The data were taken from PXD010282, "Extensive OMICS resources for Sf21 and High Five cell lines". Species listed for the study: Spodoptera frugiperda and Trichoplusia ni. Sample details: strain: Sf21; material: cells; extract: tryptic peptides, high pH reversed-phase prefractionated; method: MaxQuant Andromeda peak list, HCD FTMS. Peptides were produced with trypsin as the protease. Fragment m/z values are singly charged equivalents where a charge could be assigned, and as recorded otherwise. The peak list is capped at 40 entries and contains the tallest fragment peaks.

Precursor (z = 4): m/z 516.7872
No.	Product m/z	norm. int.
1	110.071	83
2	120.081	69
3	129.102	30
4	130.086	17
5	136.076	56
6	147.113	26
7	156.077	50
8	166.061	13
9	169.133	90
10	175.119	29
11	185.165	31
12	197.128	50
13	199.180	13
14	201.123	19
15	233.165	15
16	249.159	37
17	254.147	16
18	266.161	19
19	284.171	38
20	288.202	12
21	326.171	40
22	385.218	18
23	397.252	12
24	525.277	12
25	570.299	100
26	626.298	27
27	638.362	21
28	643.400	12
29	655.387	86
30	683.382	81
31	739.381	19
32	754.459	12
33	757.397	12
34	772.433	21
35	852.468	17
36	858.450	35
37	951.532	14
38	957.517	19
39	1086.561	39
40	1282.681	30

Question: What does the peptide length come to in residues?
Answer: It has 18 residues.

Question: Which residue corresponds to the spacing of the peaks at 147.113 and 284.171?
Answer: Taking the difference yields 137.058, in agreement with histidine (H), residue mass 137.059.

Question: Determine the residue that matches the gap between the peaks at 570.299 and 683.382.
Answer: A difference of 113.083 is observed; it matches leucine or isoleucine (L/I), residue mass 113.084.

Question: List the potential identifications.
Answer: IRNGEIVPVEVTC(cam)SLIHK - 99%

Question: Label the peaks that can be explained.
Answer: y1 147.113, y2 284.171, y3 397.252, y6 757.397, y7 858.450, y8 957.517, y9 1086.561, y11 1282.681, b5 570.299, b6 683.382, y1-H2O 129.102, y1-NH3 130.086, y2-H2O 266.161, a6 655.387, internal PVE 326.171, Imm-H 110.071

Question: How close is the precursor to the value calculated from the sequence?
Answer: The theoretical value, m/z 516.7872, yields a relative error of 0.0 ppm.